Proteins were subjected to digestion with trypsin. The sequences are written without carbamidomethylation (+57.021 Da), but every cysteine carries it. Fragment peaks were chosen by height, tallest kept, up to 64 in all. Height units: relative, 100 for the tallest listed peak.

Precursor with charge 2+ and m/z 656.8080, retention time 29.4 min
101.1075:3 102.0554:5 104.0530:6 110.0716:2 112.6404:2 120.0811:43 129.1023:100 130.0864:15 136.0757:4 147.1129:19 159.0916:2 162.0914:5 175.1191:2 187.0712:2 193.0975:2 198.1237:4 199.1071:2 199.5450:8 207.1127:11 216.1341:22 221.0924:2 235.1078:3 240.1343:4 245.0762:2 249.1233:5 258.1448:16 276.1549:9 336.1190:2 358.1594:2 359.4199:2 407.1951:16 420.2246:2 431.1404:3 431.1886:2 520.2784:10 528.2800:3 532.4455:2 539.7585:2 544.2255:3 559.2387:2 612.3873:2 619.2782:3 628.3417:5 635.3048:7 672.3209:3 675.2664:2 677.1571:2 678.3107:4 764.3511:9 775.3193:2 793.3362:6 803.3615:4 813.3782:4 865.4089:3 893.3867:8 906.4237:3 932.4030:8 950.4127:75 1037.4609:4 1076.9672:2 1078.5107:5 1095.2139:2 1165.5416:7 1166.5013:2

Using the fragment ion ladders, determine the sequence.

Precursor m/z = 656.8080, charge = 2+, neutral mass = 1311.601 Da.

y ions: C-terminus first, starting mass water plus a proton (19.018):
y1 147.1129: +128.0951 = K
y2 276.1549: +129.0420 = E
y3 407.1951: +131.0402 = M
y4 520.2784: +113.0833 = L/I
y5 635.3048: +115.0264 = D
y6 764.3511: +129.0463 = E
y7 893.3867: +129.0356 = E
y8 950.4127: +57.0260 = G
y9 1078.5107: +128.0980 = K
y10 1165.5416: +87.0309 = S
Mass difference, last y ion to MH+: 147.07 = F

b ladder, read from the N-terminal end, beginning with a proton (1.007):
b2 235.1078: +234.1005 = a gap, perhaps A + Y, or F + S, or H + P
b4 420.2246: +185.1168 = a gap, perhaps G + K
b6 678.3107: +258.0861 = a gap consistent with E + E
b7 793.3362: +115.0255 = D
b8 906.4237: +113.0875 = L/I
b9 1037.4609: +131.0372 = M
b10 1166.5013: +129.0404 = E
What remains between the final b ion and the whole peptide (MH+, less water)? 128.10 = K

It matches FSKGEEDLMEK, which is 1311.602 Da by calculation. The masses do not tell L from I, so that choice is not read from the ladders.

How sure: confident
Fragment matches:
129.10 → y1-H2O+
950.41 → y8+
120.08 → immonium F
216.13 → internal-SK
147.11 → y1+
258.14 → y2-H2O+
407.20 → y3+
130.09 → y1-NH3+
207.11 → a2+
520.28 → y4+
276.15 → y2+
764.35 → y6+
893.39 → y7+
932.40 → y8-H2O+
635.30 → y5+
1165.54 → y10+
104.05 → immonium M
793.34 → b7+
1078.51 → y9+
102.06 → immonium E
198.12 → internal-SK-H2O
1037.46 → b9+
678.31 → b6+
235.11 → b2+
101.11 → immonium K
431.14 → internal-GEED
906.42 → b8+
1166.50 → b10+
420.22 → b4+
775.32 → b7-H2O+
539.76 → y9++
358.16 → internal-EDL
245.08 → internal-ED
187.07 → internal-GE